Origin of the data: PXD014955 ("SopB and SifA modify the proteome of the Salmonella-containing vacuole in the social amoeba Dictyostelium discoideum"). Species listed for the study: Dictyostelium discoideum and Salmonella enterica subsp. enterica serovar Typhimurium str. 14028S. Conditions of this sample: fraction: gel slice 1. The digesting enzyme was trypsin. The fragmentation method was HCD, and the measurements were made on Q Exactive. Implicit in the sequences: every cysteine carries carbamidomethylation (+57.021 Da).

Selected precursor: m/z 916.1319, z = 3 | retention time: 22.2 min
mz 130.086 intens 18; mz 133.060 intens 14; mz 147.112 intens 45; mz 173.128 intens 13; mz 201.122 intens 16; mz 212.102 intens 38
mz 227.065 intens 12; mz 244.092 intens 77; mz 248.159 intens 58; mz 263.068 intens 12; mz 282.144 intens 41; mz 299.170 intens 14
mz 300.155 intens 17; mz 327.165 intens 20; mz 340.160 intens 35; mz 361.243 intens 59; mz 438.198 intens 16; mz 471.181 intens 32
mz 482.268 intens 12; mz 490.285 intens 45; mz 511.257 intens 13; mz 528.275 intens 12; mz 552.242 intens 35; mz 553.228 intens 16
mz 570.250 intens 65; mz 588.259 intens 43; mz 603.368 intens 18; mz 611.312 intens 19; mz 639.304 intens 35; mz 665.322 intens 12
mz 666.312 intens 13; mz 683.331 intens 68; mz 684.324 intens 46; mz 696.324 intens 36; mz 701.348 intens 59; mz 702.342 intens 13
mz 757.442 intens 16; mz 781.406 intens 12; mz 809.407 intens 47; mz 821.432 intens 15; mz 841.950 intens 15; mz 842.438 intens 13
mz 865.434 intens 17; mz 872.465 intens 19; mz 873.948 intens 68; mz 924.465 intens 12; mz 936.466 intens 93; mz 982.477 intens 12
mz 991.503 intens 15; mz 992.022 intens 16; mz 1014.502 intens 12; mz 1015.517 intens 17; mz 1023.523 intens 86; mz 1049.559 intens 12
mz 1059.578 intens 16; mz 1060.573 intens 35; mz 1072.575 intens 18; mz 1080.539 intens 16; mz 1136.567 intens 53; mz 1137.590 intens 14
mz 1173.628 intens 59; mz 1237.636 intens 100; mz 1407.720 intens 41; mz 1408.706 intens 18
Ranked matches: {"DQTGSVLPTTPNQGITSIDM(+15.99)ALELTK": 0.99}
Modified residues: oxidation on M20; Calculated mass: 2745.3742 Da; Mass error: -0.1 ppm; Share of listed intensity explained: 77%; Bonds covered: 16 of 25; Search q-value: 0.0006; Source protein: NAD(P) transhydrogenase, mitochondrial (DDB_G0269046, Q55F30); Protein positions: 97-122; Species: Dictyostelium discoideum; Neutral mass: 2745.374 Da; Residues whose order the peaks leave open: D1-Q2, T3-V6, P8-T9, P11-Q13, G14-I15, M20-A21
Ion assignments:
130.086 y1-NH3
147.112 y1
173.128 int(SI-CO)
201.122 int(SI)
212.102 int(PN)
227.065 b2-NH3
244.092 b2
248.159 y2
263.068 int(DM(+15.99))
282.144 int(PTT-H2O)
299.170 int(QGI)
300.155 int(PTT)
340.160 int(PNQ)
361.243 y3
471.181 b5-H2O
490.285 y4
570.250 b6-H2O
588.259 b6
603.368 y5
611.312 int(PNQGIT)
639.304 int(PTTPNQ)
683.331 b7-H2O
684.324 b7-NH3
701.348 b7
757.442 y7-CH4SO
821.432 y7
841.950 y16-CH4SO^2+
865.434 y16-NH3^2+
872.465 y8-CH4SO
873.948 y16^2+
924.465 y17^2+
936.466 y8
982.477 b10-H2O
1014.502 y19-H2O^2+
1023.523 y19^2+
1049.559 y9
1136.567 y10
1173.628 y11-CH4SO
1237.636 y11
1407.720 y13